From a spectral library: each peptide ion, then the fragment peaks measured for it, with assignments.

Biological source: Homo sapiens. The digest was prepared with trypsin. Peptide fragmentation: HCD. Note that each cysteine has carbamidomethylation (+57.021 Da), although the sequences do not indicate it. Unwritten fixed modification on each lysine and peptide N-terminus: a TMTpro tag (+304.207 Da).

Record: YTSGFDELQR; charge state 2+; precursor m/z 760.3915
112.087	3	Imm-R-NH3
116.071	3	?
120.081	7	Imm-F
150.961	3	?
151.073	4	?
151.184	2	?
158.092	4	y1-NH3
175.119	28	y1
233.181	4	?
242.149	2	int. LQ
245.077	4	int. DE
263.102	2	int. FD
268.140	3	?
269.124	5	?
286.151	7	y2-NH3
303.177	5	y2
305.215	6	whole tag
320.124	2	int. GFD
382.208	2	?
399.234	3	y3-NH3
407.155	2	int. SGFD
416.261	17	y3
440.284	7	a1
468.279	11	b1
508.202	3	?
527.292	3	y4-H2O
545.303	54	y4
569.327	5	b2
643.304	3	y5-NH3
656.358	5	b3
660.330	3	y5
713.379	8	b4
807.395	2	y6
814.339	2	?
815.335	2	?
832.456	3	a5
860.450	5	b5
864.419	6	y7
951.450	8	y8
975.474	17	b6
1052.498	13	y9
1076.521	2	a7
1104.516	14	b7
1215.562	5	?
1217.603	3	b8
1269.573	2	?
1287.595	6	?
1298.595	2	?
1299.596	2	?
1314.608	3	?
1315.609	4	?
1323.592	2	?
1324.598	2	?
1340.616	7	?
1341.610	19	?
1347.638	2	?
1357.635	22	?
1358.632	74	?
1359.632	100	?
1364.646	3	?
1365.648	12	?
1385.629	2	?
1386.624	4	?
1387.629	5	?
Conf.: near certain

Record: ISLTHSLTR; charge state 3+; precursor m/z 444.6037
110.071	100	Imm-H
112.087	2	Imm-R-NH3
114.055	1	?
115.052	2	?
115.086	2	?
116.071	3	?
143.081	2	?
144.078	5	?
145.075	3	?
158.092	5	y1-NH3
167.092	3	?
173.128	7	int. SL-CO
175.119	21	y1
193.108	2	?
195.087	3	?
195.656	4	?
201.123	4	int. SL
211.119	2	int. TH-CO
221.103	2	int. TH-H2O
225.098	6	int. HS
229.167	2	?
239.113	7	int. TH
259.140	11	y2-NH3
276.166	5	y2
298.169	9	y5-H2O^2+
302.169	2	int. SLT
305.215	7	whole tag
307.174	19	y5^2+
348.693	2	y6-H2O^2+
357.698	4	y6^2+
372.223	2	y3-NH3
389.250	12	y3
390.304	7	a1
418.299	25	b1
421.218	3	?
438.600	2	p-H2O^3+
439.229	3	int. SLTH
458.273	3	y4-H2O
459.253	2	y4-NH3
463.276	2	b6-H2O^2+
472.282	2	b6^2+
476.282	66	y4
477.336	2	a2
486.267	3	?
487.321	14	b2-H2O
505.331	51	b2
590.420	8	a3
595.329	5	y5-H2O
596.314	4	y5-NH3
600.405	7	b3-H2O
613.340	33	y5
618.415	22	b3
670.362	3	?
675.430	5	?
691.468	3	a4
696.376	4	y6-H2O
701.452	10	b4-H2O
714.387	20	y6
719.463	16	b4
792.394	2	?
827.470	4	y7
896.492	5	y8-H2O
914.503	20	y8
1027.586	3	?
Conf.: near certain